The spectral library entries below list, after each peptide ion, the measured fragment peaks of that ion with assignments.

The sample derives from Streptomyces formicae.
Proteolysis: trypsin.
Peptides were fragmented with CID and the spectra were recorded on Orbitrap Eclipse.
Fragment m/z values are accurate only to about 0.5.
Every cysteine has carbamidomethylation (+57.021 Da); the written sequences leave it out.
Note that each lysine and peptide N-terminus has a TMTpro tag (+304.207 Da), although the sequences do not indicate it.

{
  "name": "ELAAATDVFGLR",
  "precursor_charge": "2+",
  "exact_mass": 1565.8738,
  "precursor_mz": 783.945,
  "msms": [[380.74,40],[406.24,51,"a1"],[434.25,311,"b1"],[451.31,37],[475.25,39],[479.62,37],[492.33,57,"y4"],[519.31,27,"a2"],[538.32,33],[547.28,186,"b2"],[574.34,26,"y5-NH3"],[591.33,907,"y5"],[592.32,91,"y5 isotope"],[618.33,250,"b3"],[653.38,43],[654.38,41],[663.27,40],[682.84,60],[689.40,186,"b4"],[706.35,29,"y6"],[728.73,41],[731.65,26],[739.38,140],[739.94,26],[748.86,37],[752.89,33],[760.46,105,"b5"],[761.93,90],[769.04,24],[774.90,151,"precursor-H2O²⁺"],[807.40,76,"y7"],[861.57,65,"b6"],[878.47,142,"y8"],[949.62,308,"y9"],[950.47,35,"y9 isotope"],[958.56,24,"b7-H2O"],[975.53,27],[976.49,999,"b7"],[977.16,42],[977.52,72],[1020.52,347,"y10"],[1021.44,31,"y10 isotope"],[1075.62,168,"b8"],[1133.64,513,"y11"],[1134.65,62,"y11 isotope"],[1222.67,87,"b9"],[1262.63,78,"b10-NH3"],[1279.67,93,"b10"],[1334.69,39],[1335.62,25],[1337.68,143],[1392.68,136,"b11"],[1394.63,34],[1405.70,117],[1406.72,579],[1407.71,190],[1408.72,161],[1409.24,27],[1409.73,592],[1410.70,390],[1411.73,414],[1412.75,414],[1413.73,55],[1437.83,37]]
}
ID confidence: confident

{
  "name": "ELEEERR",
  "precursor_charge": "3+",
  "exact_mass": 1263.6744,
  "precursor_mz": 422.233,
  "msms": [[166.05,602,"y2²⁺"],[166.60,91],[175.08,320,"y1"],[213.10,35],[221.57,72],[222.18,52],[230.65,862,"y3²⁺"],[231.13,165],[286.18,117,"y4-H2O²⁺"],[286.66,99],[295.16,803,"y4²⁺"],[295.71,114],[304.09,52],[305.13,44],[314.12,38],[331.25,131,"y2"],[359.73,36,"y5²⁺"],[369.51,56],[400.09,39],[404.15,117],[404.60,59],[406.24,45,"a1"],[407.25,63,"y6-H2O²⁺"],[407.77,35],[408.65,43],[410.24,81],[410.68,48],[413.17,84],[413.62,45],[416.23,833],[416.72,255],[434.23,611,"b1"],[435.27,37,"b1 isotope"],[443.22,86,"y3-NH3"],[518.15,50],[529.32,46,"b2-H2O"],[545.98,555,"b6²⁺"],[546.84,84],[547.43,361,"b2"],[552.71,489],[553.31,248],[553.78,193],[554.29,913],[554.78,999],[555.30,996],[555.82,389],[556.27,183],[567.24,65],[567.78,54],[568.22,135],[568.79,122],[569.65,66],[572.33,169,"y4-NH3"],[589.29,64,"y4"],[624.43,48],[648.36,41,"a3"],[676.37,455,"b3"],[677.36,76,"b3 isotope"],[701.24,46],[777.33,37],[805.46,383,"b4"],[806.34,70,"b4 isotope"],[934.51,273,"b5"],[935.48,160,"b5 isotope"]]
}
ID confidence: confident

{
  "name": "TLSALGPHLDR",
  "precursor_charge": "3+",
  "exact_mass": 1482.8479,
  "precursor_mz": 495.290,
  "msms": [[175.11,169,"y1"],[231.13,128],[270.61,192],[290.16,98,"y2"],[319.14,411,"y5²⁺"],[319.65,260],[330.11,322],[330.65,127],[347.68,477,"y6²⁺"],[348.15,314],[348.68,182],[395.71,110],[403.26,243,"y3"],[404.23,317,"y7²⁺"],[404.74,315],[421.82,146],[435.15,205],[446.63,178],[451.25,578],[452.26,251],[455.07,210],[460.14,155],[460.91,164],[469.57,199],[483.23,147,"y9²⁺"],[483.70,193],[484.21,170],[486.21,154],[486.77,998],[489.10,175],[489.54,397,"precursor-H2O³⁺"],[490.00,166],[519.35,137,"b2"],[540.24,131,"y4"],[541.32,156,"b8²⁺"],[541.80,103],[550.37,159],[588.19,106],[606.34,121,"b3"],[637.35,606,"y5"],[638.42,414],[646.30,109],[655.38,253],[655.83,469,"b10²⁺"],[656.37,167],[663.32,108],[663.81,86],[664.31,187],[664.81,158],[665.71,85],[675.42,183],[676.47,103],[677.40,999,"b4"],[678.41,519,"b4 isotope"],[679.34,106],[694.36,753,"y6"],[695.32,479],[696.33,139],[759.44,151],[760.45,165],[790.47,243,"b5"],[791.44,152,"b5 isotope"],[847.55,276,"b6"],[848.57,158,"b6 isotope"]]
}
ID confidence: confident

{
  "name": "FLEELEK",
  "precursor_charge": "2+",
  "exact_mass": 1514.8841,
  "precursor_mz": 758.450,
  "msms": [[424.25,170,"a1"],[450.26,78],[451.31,749,"y1"],[452.24,445],[481.24,83],[482.17,80],[483.20,69],[564.34,67],[565.37,381,"b2"],[566.27,68,"b2 isotope"],[580.40,341,"y2"],[658.95,103],[684.85,303],[693.46,381,"y3"],[694.42,448,"b3"],[695.34,78,"b3 isotope"],[697.53,72],[697.93,188],[705.83,110],[708.78,70],[709.40,166],[718.17,164],[722.37,233],[722.78,118],[723.25,166],[723.67,226],[727.64,68],[728.23,107],[731.83,112],[737.76,116],[738.17,119],[740.49,487],[741.23,126],[749.38,587,"precursor-H2O²⁺"],[749.80,106],[777.00,92],[790.37,69],[791.39,96],[822.51,417,"y4"],[823.42,490,"b4"],[847.34,74],[903.88,71],[936.50,238,"b5"],[951.49,384,"y5"],[952.71,79],[975.42,67],[976.94,84],[1034.54,202],[1035.55,173],[1064.58,556,"y6"],[1065.51,670,"b6"],[1211.53,115],[1283.67,87],[1284.65,91],[1286.81,293],[1354.77,160],[1355.72,919],[1356.70,342],[1357.77,329],[1358.76,999],[1359.68,721],[1360.72,917],[1361.71,778],[1389.63,68]]
}
ID confidence: confident

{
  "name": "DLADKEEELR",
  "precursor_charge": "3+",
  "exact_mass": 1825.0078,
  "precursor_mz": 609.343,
  "msms": [[175.10,19,"y1"],[230.13,34],[271.16,37,"y2-NH3"],[288.19,372,"y2"],[289.18,42],[417.21,80,"y3"],[420.21,262,"b1"],[421.18,20,"b1 isotope"],[533.37,31,"b2"],[546.32,152,"y4"],[547.28,27,"y4 isotope"],[548.74,22],[553.73,33],[554.25,579,"y6²⁺"],[554.79,259],[576.24,59],[576.58,33],[581.25,19],[583.49,27],[595.34,44],[603.49,67],[626.88,24],[640.95,318,"b6²⁺"],[641.63,27],[703.91,368,"y9²⁺"],[704.43,275],[705.41,263],[705.94,70],[719.41,356,"b4"],[720.11,40],[720.43,28],[755.89,47],[756.38,22],[761.26,73],[769.35,44],[769.90,999,"b8²⁺"],[770.46,484],[797.40,29],[797.86,43],[798.82,118],[799.35,81],[824.98,73],[825.89,58],[826.46,273,"b9²⁺"],[826.96,150],[827.44,66],[827.90,40],[832.94,303],[833.46,803],[833.97,456],[834.44,299],[834.91,959],[835.39,829],[835.86,753],[836.37,889],[836.93,332],[847.94,39],[848.39,46],[848.89,68],[849.46,80],[850.35,49],[1107.66,27,"y6"],[1381.70,24],[1511.67,20]]
}
ID confidence: confident